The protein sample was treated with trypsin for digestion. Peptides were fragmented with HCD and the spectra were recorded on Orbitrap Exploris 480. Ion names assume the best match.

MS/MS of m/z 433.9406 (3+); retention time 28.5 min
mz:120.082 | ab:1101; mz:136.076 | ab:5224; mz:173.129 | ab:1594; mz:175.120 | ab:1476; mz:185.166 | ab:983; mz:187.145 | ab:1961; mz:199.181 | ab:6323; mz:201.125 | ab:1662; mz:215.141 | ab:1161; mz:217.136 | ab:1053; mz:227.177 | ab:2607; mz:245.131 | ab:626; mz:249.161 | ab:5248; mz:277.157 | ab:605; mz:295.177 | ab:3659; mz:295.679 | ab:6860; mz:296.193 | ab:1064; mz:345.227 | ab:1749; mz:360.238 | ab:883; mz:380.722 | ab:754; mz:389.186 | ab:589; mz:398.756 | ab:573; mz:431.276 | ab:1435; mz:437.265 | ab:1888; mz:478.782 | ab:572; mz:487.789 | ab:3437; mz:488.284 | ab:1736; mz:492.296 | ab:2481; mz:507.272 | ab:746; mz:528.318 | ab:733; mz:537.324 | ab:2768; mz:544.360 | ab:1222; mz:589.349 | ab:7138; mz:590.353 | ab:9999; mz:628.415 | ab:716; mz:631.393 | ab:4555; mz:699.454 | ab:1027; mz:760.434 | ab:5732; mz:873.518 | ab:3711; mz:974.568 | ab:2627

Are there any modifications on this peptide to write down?
No.

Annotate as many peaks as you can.
199.181 a2, 760.434 y7, 631.393 y6, 873.518 y8, 487.789 y9^2, 537.324 y10^2, 974.568 y9, 227.177 b2, 187.145 int(TL-CO), 437.265 y8^2, 201.125 int(VT), 173.129 int(VT-CO), 175.120 y1, 431.276 y4, 544.360 y5, 215.141 int(TL), 360.238 y3, 380.722 y7^2, 528.318 y10-H2O^2, 478.782 y9-H2O^2

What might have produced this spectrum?
IIVTLESLAGKR (firm, 99%)

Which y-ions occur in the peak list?
y1, y3, y4, y5, y6, y7, y8, y9 and y10.